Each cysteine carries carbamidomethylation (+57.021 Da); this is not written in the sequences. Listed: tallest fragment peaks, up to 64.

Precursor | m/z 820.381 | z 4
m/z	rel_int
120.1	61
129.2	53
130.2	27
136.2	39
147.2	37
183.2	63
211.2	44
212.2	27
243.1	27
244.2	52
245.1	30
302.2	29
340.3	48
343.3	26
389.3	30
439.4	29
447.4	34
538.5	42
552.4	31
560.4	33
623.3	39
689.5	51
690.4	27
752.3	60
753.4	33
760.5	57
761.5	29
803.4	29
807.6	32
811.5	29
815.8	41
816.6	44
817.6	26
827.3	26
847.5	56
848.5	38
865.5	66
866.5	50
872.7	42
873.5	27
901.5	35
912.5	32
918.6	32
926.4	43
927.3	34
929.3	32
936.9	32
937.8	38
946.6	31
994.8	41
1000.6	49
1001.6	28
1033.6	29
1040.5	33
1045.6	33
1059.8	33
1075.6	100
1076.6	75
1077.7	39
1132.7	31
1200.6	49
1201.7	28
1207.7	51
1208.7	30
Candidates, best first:
1) KNDLEAQLKEMSDQLEDEEDASAELSNVK (90%)
Bond coverage: 14 of 28
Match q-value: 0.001
Precursor neutral mass: 3277.495 Da
Order not fixed by the main ion series: K1-N2, D3-L8, E10-S12, D13-L15, E16-D17, S26-V28
Marked peaks: 147.2 = y1, 447.4 = y4, 560.4 = y5, 689.5 = y6, 760.5 = y7, 847.5 = y8, 918.6 = y9, 1033.6 = y10, 946.6 = y17++, 243.1 = b2, 912.5 = b8, 1040.5 = b9, 872.7 = b15++, 994.8 = b17++, 811.5 = b21+++, 129.2 = y1-H2O, 343.3 = y3-NH3, 936.9 = b16++ or y25+++, 690.4 = y6 iso1, 761.5 = y7 iso1, 848.5 = y8 iso1

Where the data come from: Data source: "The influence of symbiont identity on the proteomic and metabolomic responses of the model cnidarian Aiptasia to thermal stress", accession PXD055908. The sample was prepared from Exaiptasia diaphana. The sample: material: host tissue fraction (symbionts removed). Peptides were produced with trypsin as the protease. Instrument: Orbitrap Fusion Lumos, HCD. Fragment m/z values are accurate only to about 0.5.